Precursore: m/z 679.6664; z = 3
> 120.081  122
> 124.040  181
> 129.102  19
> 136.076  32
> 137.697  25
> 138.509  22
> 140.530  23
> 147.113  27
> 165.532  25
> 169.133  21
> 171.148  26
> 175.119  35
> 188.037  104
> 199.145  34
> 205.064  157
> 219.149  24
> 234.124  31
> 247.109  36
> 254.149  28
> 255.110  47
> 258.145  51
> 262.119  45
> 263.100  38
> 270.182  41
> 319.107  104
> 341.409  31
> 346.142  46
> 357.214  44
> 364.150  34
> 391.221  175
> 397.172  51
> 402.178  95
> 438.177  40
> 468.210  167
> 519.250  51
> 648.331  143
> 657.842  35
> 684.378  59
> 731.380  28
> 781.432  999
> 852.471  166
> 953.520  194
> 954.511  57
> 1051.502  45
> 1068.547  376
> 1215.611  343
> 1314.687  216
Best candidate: GM(ox)NFSAVVFDTAPTGHTLR - high
Mass error: -0.6 ppm
Share of listed intensity explained: 75%
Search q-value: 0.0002
Order not fixed by the main ion series: G1-M2, F4-V7, T14-L18
Peak identities: 175.119 y1, 684.378 y6, 781.432 y7, 391.221 y7++, 852.471 y8, 953.520 y9, 1068.547 y10, 1215.611 y11, 1314.687 y12, 657.842 y12++, 205.064 b2, 319.107 b3, 1051.502 y10-NH3, 255.110 b3-CH4SO, 402.178 b4-CH4SO, 171.148 internal-VV-CO, 199.145 internal-VV, 234.124 internal-NF-CO, 258.145 internal-SAV, 262.119 internal-NF, 270.182 internal-AVV, 346.142 internal-FDT-H2O, 357.214 internal-SAVV, 364.150 internal-FDT, 120.081 immonium F

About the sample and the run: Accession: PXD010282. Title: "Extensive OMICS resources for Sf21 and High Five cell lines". Organisms in this study: Spodoptera frugiperda and Trichoplusia ni. Recorded for this sample: strain: High Five; material: cells; extract: tryptic peptides, high pH reversed-phase prefractionated; method: MaxQuant Andromeda peak list, HCD FTMS. The enzyme used for digestion was trypsin. Fragment m/z values are singly charged equivalents where a charge could be assigned, and as recorded otherwise.